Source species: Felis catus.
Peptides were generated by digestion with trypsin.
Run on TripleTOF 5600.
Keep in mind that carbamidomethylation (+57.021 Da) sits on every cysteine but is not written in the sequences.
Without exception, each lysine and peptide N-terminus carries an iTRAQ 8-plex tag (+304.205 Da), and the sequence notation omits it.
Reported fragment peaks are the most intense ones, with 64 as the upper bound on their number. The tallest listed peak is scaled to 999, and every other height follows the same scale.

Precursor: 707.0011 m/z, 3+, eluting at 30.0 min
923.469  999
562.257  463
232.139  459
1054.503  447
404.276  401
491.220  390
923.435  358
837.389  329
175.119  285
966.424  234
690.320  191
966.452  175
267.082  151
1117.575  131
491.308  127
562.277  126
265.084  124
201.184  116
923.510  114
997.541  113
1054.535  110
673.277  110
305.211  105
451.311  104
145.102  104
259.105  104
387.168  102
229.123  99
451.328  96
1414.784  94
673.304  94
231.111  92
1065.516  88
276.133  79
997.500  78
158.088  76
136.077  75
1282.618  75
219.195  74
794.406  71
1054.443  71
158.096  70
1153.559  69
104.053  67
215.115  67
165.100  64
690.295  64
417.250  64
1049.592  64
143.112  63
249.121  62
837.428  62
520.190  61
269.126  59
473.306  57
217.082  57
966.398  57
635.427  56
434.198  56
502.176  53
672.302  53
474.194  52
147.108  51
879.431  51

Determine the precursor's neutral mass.
Applying (m/z − 1.00728) × 3 yields 2117.981 Da.

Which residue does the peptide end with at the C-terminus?
Arginine (R)

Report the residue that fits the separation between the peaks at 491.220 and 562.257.
Subtraction gives 71.037, which matches the residue mass of alanine (A) (71.037).

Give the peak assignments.
923.469 b6, 562.257 y6, 232.139 y2, 1054.503 b7, 404.276 b1, 491.220 y5, 837.389 y8, 175.119 y1, 966.424 y9, 690.320 y7, 491.308 b2, 673.277 y7-NH3, 305.211 tag ion, 1065.516 y10, 276.133 internal-FQ, 1282.618 b9, 1153.559 b8, 104.053 imm. M, 215.115 y2-NH3, 473.306 b2-H2O, 217.082 internal-TD, 434.198 y4, 672.302 y7-H2O, 474.194 y5-NH3

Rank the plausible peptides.
1. VSTDTDMVEFQAGSDGR - 0.99